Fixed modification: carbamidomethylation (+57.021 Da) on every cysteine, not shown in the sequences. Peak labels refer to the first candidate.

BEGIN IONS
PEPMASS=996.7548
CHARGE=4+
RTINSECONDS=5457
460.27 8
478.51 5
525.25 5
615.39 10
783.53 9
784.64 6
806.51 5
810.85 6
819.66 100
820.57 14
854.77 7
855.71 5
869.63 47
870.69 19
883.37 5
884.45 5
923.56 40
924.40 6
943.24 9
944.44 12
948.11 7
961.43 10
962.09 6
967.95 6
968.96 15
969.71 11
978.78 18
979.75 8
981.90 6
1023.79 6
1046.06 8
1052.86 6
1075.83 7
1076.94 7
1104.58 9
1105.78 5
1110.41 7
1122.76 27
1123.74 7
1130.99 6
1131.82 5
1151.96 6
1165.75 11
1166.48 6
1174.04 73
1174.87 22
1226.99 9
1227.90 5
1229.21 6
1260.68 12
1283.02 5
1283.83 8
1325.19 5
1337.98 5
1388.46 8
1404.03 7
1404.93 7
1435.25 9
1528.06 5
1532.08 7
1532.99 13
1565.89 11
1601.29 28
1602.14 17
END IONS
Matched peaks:
ion	m/z
y9²⁺	478.51
y5	615.39
y7	783.53
y15²⁺	819.66
b18²⁺	1110.41
b19²⁺	1174.04
b11	1337.98
y24²⁺	1388.46
b24²⁺	1435.25
b27²⁺	1601.29
Possible identities:
1) RAQQ[+0.9840]EQLLLQKQLQQQQQQPPSQLCTAPASSHER (15%)
2) RAQ[+0.9840]QEQLLLQKQLQQQQQQPPSQLCTAPASSHER (15%)
3) RAQQEQ[+0.9840]LLLQKQLQQQQQQPPSQLCTAPASSHER (15%)
4) RAQQEQLLLQKQLQQQ[+0.9840]QQQPPSQLCTAPASSHER (10%)
5) none of these (45%)

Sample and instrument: Biological source: Homo sapiens. Sample details: material: carotid atherosclerotic plaque tissue; clinical group: carotid atherosclerosis; method: SDS-PAGE in-gel tryptic digest, label-free LC-MS/MS; fraction: gel band 4. The digestion used trypsin. Method used for fragmentation: CID. MS2 resolution: low (0.5 m/z tolerance).